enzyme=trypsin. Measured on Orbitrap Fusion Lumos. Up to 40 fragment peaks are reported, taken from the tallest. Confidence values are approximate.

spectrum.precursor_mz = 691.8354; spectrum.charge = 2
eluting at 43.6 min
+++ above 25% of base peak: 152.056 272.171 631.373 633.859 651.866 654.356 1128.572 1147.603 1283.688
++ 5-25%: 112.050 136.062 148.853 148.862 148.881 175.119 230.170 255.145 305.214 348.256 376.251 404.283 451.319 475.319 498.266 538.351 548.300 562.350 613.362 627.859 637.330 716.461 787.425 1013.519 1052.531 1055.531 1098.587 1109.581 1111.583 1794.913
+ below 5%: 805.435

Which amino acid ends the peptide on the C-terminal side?
Arginine [R].

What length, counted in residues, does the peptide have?
9 amino acid residues.

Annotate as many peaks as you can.
175.119  y_1 +R
272.171  y_2 +P
498.266  y_4 +PE
404.283  b_1 +(+304.21)-V
255.145  y_2-NH3
787.425  b_5-H3PO4
1013.519  b_7-H3PO4
305.214  intact tag

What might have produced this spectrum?
(+304.21)-VS(+79.97)NAEPEPR
Confidence: 0.99